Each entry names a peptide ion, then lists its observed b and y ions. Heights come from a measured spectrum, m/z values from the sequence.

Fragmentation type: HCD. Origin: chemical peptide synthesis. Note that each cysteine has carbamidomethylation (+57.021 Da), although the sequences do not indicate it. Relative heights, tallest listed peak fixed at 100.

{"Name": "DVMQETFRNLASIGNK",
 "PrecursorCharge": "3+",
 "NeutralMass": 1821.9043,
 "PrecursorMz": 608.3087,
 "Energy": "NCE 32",
 "mzs": [147.113,215.103,261.156,318.177,346.143,431.261,486.783,518.293,560.317,589.330,610.841,675.362,702.414,739.392,804.912,816.457,1121.504,1220.675],
 "intensities": [9,39,8,22,3,7,4,15,6,14,20,47,2,55,100,7,2,1],
 "label": ["y1","b2","y2","y3","b3","y4","y9(2+)","y5","y10(2+)","y6","y11(2+)","y12(2+)","y7","y13(2+)","y14(2+)","y8","b9","y11"]}

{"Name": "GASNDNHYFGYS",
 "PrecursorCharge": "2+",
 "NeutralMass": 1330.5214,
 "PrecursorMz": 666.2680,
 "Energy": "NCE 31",
 "mzs": [106.050,129.066,216.098,269.113,326.135,330.141,445.168,473.203,503.704,532.215,636.266,696.270,773.325,859.333,887.368,1002.395,1006.401,1063.423,1116.438,1203.470,1226.486],
 "intensities": [37,28,15,39,4,3,4,5,2,2,5,23,7,33,7,9,34,100,11,11,12],
 "label": ["y1","b2","b3","y2","y3","b4","b5","y4","b9(2+)","b10(2+)","y5","b7","y6","b8","y7","y8","b9","b10","y9","y10","b11"]}

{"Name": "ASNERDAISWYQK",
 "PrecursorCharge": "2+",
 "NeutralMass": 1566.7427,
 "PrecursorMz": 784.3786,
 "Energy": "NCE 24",
 "mzs": [147.113,275.171,438.235,624.314,647.297,673.290,711.346,857.411,895.467,944.443,1130.522,1293.586,1421.644],
 "intensities": [33,50,50,17,17,33,33,67,17,33,67,100,50],
 "label": ["y1","y2","y3","y4","b11(2+)","b6","y5","b8","y7","b9","b10","b11","b12"]}

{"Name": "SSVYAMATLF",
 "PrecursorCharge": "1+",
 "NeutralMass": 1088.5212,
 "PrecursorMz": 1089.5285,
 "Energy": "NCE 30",
 "mzs": [274.140,279.170,437.203,508.240,639.281,811.365],
 "intensities": [29,15,54,100,50,15],
 "label": ["b3","y2","b4","b5","b6","b8"]}

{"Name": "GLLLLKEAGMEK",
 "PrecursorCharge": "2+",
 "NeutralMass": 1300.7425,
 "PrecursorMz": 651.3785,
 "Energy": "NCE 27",
 "mzs": [147.113,171.113,276.155,284.197,396.700,397.281,407.196,453.242,464.217,509.784,510.365,535.254,566.326,622.868,638.460,664.297,767.503,792.392,838.540,895.561,905.476,1018.560,1026.602,1131.644,1155.644],
 "intensities": [23,20,15,100,3,53,4,7,15,40,19,22,71,6,2,43,10,68,7,5,68,36,7,10,10],
 "label": ["y1","b2","y2","b3","y7(2+)","b4","y3","y8(2+)","y4","y9(2+)","b5","y5","y10(2+)","y11(2+)","b6","y6","b7","y7","b8","b9","y8","y9","b10","y10","b11"]}

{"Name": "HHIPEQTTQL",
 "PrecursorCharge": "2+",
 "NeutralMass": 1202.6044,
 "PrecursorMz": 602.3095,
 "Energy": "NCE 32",
 "mzs": [132.102,260.160,275.125,307.656,361.208,371.685,388.209,422.209,462.256,472.733,536.762,614.305,742.363,816.410,843.411,944.458,1072.517],
 "intensities": [6,15,55,8,5,31,100,14,2,3,2,25,33,7,14,10,5],
 "label": ["y1","y2","b2","b5(2+)","y3","b6(2+)","b3","b7(2+)","y4","b8(2+)","b9(2+)","b5","b6","y7","b7","b8","b9"]}

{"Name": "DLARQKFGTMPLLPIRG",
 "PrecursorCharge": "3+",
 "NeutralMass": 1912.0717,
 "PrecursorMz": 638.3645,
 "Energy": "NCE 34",
 "mzs": [221.642,229.118,232.140,278.184,300.155,345.224,356.709,383.253,430.243,442.277,448.773,456.257,458.754,509.277,555.361,574.798,584.315,601.342,623.324,668.445,679.866,712.410,736.408,765.498,842.988,859.478,896.539,916.500,997.586,1017.548,1054.608],
 "intensities": [4,17,3,2,3,2,1,58,13,80,5,9,6,4,41,8,7,10,3,21,2,8,2,100,3,2,7,2,2,2,2],
 "label": ["y4(2+)","b2","y2","y5(2+)","b3","y3","b6(2+)","y7(2+)","b7(2+)","y4","y8(2+)","b4","b8(2+)","b9(2+)","y5","b10(2+)","b5","y11(2+)","b11(2+)","y6","b12(2+)","b6","b13(2+)","y7","y15(2+)","b7","y8","b8","y9","b9","y10"]}

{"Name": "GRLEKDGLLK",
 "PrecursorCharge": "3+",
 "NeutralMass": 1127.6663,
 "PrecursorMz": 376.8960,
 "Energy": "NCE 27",
 "mzs": [147.113,214.130,228.632,260.197,273.168,292.679,327.214,337.216,350.193,373.281,378.704,430.302,435.246,456.257,458.279,491.788,545.329,584.352,673.424,699.378,756.400,869.484],
 "intensities": [55,23,1,30,4,5,26,10,59,6,13,55,33,100,5,18,74,33,10,12,7,17],
 "label": ["y1","b2","b4(2+)","y2","y5(2+)","b5(2+)","b3","y6(2+)","b6(2+)","y3","b7(2+)","y4","b8(2+)","b4","y8(2+)","b9(2+)","y5","b5","y6","b6","b7","b8"]}

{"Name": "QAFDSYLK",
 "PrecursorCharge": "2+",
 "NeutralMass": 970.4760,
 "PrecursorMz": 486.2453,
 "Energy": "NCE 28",
 "mzs": [147.113,200.103,260.197,347.171,386.697,423.260,510.292,625.319,772.388,843.425],
 "intensities": [59,12,31,3,44,15,75,100,81,19],
 "label": ["y1","b2","y2","b3","y6(2+)","y3","y4","y5","y6","y7"]}

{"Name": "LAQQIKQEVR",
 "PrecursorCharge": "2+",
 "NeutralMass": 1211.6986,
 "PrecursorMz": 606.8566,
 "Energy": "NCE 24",
 "mzs": [175.119,185.128,274.187,313.187,403.230,441.246,450.767,514.796,531.289,550.315,554.330,659.383,772.468,810.483,900.526,939.526,1028.585,1038.594],
 "intensities": [25,7,94,10,8,35,6,100,45,51,36,71,40,7,42,79,8,8],
 "label": ["y1","b2","y2","b3","y3","b4","y7(2+)","y8(2+)","y4","y9(2+)","b5","y5","y6","b7","y7","b8","y8","b9"]}

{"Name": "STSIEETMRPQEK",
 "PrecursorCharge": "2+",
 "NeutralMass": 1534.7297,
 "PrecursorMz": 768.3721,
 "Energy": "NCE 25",
 "mzs": [147.113,189.087,276.119,276.155,389.203,501.267,509.753,518.246,574.274,630.816,647.288,657.368,674.332,724.856,788.408,889.456,1018.499,1035.478,1147.541,1260.589,1347.657,1389.631],
 "intensities": [15,8,12,8,8,48,4,9,14,29,7,23,100,12,21,41,49,54,83,16,18,17],
 "label": ["y1","b2","b3","y2","b4","y4","y8(2+)","b5","y9(2+)","y10(2+)","b6","y5","y11(2+)","y12(2+)","y6","y7","y8","b9","y9","b11","y11","b12"]}

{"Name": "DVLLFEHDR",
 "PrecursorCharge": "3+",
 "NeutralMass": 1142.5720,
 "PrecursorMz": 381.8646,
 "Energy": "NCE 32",
 "mzs": [175.119,214.106,215.103,278.627,290.146,352.162,408.704,427.205,465.246,556.247,703.316,816.400],
 "intensities": [55,11,19,5,12,25,15,50,2,55,100,20],
 "label": ["y1","y3(2+)","b2","y4(2+)","y2","y5(2+)","y6(2+)","y3","y7(2+)","y4","y5","y6"]}

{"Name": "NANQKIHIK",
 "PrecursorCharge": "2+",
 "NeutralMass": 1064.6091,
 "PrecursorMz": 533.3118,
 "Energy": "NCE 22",
 "mzs": [147.113,186.087,260.197,300.130,397.256,403.717,428.189,440.772,460.259,476.290,510.340,556.284,638.435,669.368,766.493,806.427,880.536,919.511,951.573],
 "intensities": [56,43,52,7,46,40,20,100,94,49,35,11,26,33,18,51,41,49,3],
 "label": ["y1","b2","y2","b3","y3","b7(2+)","b4","y7(2+)","b8(2+)","y8(2+)","y4","b5","y5","b6","y6","b7","y7","b8","y8"]}